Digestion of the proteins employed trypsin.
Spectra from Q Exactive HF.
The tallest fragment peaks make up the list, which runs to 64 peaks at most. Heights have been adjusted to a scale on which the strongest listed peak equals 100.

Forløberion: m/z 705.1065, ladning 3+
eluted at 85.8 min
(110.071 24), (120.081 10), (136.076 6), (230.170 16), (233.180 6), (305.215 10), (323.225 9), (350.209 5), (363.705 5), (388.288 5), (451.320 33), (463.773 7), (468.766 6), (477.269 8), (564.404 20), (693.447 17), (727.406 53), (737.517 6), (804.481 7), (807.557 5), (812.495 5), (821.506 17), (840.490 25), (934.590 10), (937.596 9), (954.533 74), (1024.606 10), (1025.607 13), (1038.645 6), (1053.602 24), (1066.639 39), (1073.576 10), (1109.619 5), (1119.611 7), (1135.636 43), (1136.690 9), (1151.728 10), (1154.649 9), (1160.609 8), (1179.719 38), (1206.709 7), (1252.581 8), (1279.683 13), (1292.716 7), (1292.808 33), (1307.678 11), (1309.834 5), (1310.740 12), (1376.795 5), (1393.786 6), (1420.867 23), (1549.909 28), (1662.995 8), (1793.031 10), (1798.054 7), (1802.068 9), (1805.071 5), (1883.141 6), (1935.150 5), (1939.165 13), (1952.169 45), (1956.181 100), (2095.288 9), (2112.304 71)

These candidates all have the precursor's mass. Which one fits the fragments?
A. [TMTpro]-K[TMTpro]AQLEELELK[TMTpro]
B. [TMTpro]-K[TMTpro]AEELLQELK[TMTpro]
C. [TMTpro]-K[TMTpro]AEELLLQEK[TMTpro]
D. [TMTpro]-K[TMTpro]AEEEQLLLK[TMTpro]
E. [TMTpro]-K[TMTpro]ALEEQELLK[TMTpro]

Answer: B
Matching b and y ions: 8 for A, 14 for B, 10 for C, 8 for D and 8 for E.

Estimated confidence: 0.99
Fragment annotation: 1066.639 -> b(4), 1179.719 -> b(5), 1292.808 -> b(6), 451.320 -> y(1), 1549.909 -> b(8), 1420.867 -> b(7), 564.404 -> y(2), 821.506 -> y(4), 693.447 -> y(3), 1151.728 -> a(5), 934.590 -> y(5), 305.215 -> intact tag, 937.596 -> b(3), 1662.995 -> b(9), 804.481 -> y(4)-NH3, 1038.645 -> a(4), 737.517 -> b(1), 1376.795 -> y(9)